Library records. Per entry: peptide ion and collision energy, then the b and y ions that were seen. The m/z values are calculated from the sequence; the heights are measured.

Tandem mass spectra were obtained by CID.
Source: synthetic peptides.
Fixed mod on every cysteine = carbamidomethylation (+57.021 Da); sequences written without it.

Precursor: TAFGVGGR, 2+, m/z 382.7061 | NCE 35
173.092 | 326 b_2
175.119 | 4 y_1
223.130 | 1 y_5++
232.140 | 13 y_2
289.162 | 202 y_3
296.664 | 336 y_6++
320.160 | 134 b_3
332.182 | 12 y_7++
377.182 | 8 b_4
388.230 | 45 y_4
445.252 | 303 y_5
476.250 | 115 b_5
533.272 | 7 b_6
590.293 | 1 b_7
592.320 | 1000 y_6
663.357 | 11 y_7

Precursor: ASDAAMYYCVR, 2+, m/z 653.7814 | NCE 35
274.103 | 165 b_3
274.187 | 165 y_2
345.140 | 166 b_4
416.178 | 353 b_5
434.218 | 382 y_3
446.196 | 14 y_6++
517.233 | 16 y_8++
547.218 | 447 b_6
574.747 | 40 y_9++
597.281 | 954 y_4
618.263 | 74 y_10++
710.281 | 424 b_7
760.345 | 1000 y_5
873.345 | 221 b_8
891.385 | 994 y_6
962.422 | 390 y_7
1033.375 | 132 b_9
1033.459 | 132 y_8
1132.444 | 170 b_10
1148.486 | 45 y_9

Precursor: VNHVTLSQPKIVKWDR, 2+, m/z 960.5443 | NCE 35
290.146 | 8 y_2
351.178 | 179 b_3
440.238 | 17 b_8++
450.246 | 132 b_4
476.225 | 89 y_3
551.294 | 77 b_5
585.343 | 7 y_9++
604.320 | 158 y_4
609.354 | 7 b_11++
628.859 | 13 y_10++
658.888 | 39 b_12++
664.378 | 128 b_6
685.401 | 6 y_11++
703.389 | 189 y_5
722.935 | 21 b_13++
735.925 | 52 y_12++
751.410 | 107 b_7
785.459 | 204 y_13++
816.473 | 127 y_6
853.989 | 405 y_14++
873.489 | 108 b_15++
879.468 | 236 b_8
911.010 | 201 y_15++
944.568 | 219 y_7
976.521 | 12 b_9
1041.620 | 1000 y_8
1104.616 | 22 b_10
1169.679 | 376 y_9
1217.700 | 143 b_11
1256.711 | 518 y_10
1316.769 | 141 b_12
1369.795 | 191 y_11
1444.863 | 76 b_13
1470.843 | 625 y_12
1569.911 | 194 y_13
1630.943 | 24 b_14
1745.970 | 276 b_15

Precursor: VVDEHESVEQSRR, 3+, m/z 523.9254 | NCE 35
166.114 | 1 y_2++
175.119 | 20 y_1
199.144 | 213 b_2
273.659 | 62 y_4++
314.171 | 69 b_3
331.220 | 4 y_2
338.180 | 18 y_5++
355.161 | 1 b_6++
387.714 | 5 y_6++
398.677 | 5 b_7++
418.252 | 10 y_3
431.230 | 138 y_7++
443.214 | 33 b_4
495.752 | 260 y_8++
512.733 | 83 b_9++
546.311 | 27 y_4
564.281 | 411 y_9++
576.762 | 1 b_10++
580.273 | 36 b_5
620.278 | 132 b_11++
628.803 | 464 y_10++
675.353 | 8 y_5
698.329 | 62 b_12++
709.315 | 36 b_6
735.850 | 1000 y_12++
774.422 | 2 y_6
796.347 | 6 b_7
861.454 | 18 y_7
895.416 | 8 b_8
990.496 | 1 y_8
1024.458 | 18 b_9
1127.555 | 1 y_9

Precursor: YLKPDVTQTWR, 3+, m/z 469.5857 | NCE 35
175.119 | 53 y_1
203.128 | 3 b_3++
231.627 | 52 y_3++
277.155 | 347 b_2
295.656 | 192 y_4++
309.168 | 15 b_5++
346.180 | 396 y_5++
358.703 | 202 b_6++
361.198 | 302 y_2
405.250 | 102 b_3
409.226 | 955 b_7++
453.227 | 11 y_7++
462.246 | 831 y_3
501.754 | 75 y_8++
502.302 | 40 b_4
523.779 | 176 b_9++
565.801 | 1000 y_9++
590.305 | 861 y_4
617.329 | 90 b_5
622.343 | 113 y_10++
691.352 | 159 y_5
716.398 | 545 b_6
790.421 | 4 y_6
817.445 | 168 b_7
905.448 | 6 y_7
945.504 | 36 b_8
1002.500 | 9 y_8
1046.552 | 4 b_9